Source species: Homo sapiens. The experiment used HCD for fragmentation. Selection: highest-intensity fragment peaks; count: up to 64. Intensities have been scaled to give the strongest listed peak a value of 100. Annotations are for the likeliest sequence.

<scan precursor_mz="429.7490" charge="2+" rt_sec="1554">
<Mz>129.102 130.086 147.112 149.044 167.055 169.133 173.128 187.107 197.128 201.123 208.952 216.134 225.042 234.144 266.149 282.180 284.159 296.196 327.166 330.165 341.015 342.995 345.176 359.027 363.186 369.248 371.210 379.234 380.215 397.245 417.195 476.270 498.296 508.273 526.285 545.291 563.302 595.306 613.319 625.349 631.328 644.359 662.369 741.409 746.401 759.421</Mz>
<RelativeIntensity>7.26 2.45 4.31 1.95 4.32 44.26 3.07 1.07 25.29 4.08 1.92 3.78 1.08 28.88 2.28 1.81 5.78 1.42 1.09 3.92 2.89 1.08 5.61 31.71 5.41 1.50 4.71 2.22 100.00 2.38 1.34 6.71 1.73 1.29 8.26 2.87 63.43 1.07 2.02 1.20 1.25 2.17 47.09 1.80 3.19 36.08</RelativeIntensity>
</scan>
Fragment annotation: 129.10 y1-H2O | 130.09 y1-NH3 | 147.11 y1 | 169.13 a2 | 173.13 int. SL-CO | 187.11 int. VS | 197.13 b2 | 201.12 int. SL | 216.13 y2-H2O | 234.14 y2 | 266.15 int. PVS-H2O | 284.16 int. PVS | 296.20 b3 | 330.17 int. SLE | 345.18 y3-H2O | 363.19 y3 | 371.21 y7-H2O++ | 380.22 y7++ | 397.25 int. PVSL | 417.20 int. SLES | 476.27 y4 | 526.29 int. PVSLE | 545.29 y5-H2O | 563.30 y5 | 613.32 int. PVSLES | 625.35 b6 | 644.36 y6-H2O | 662.37 y6 | 741.41 y7-H2O | 759.42 y7
Peptide call: VPVSLESK
Assignment confidence: 99%
Competing matches: n/a
Mods: none
Chemical formula: C38H67N9O13
Intensity explained: 88%
Source protein: SAP domain-containing ribonucleoprotein (SARNP, P82979)
Location: 112-119
Observed mass: 857.483 Da
Stretches of unproven order: none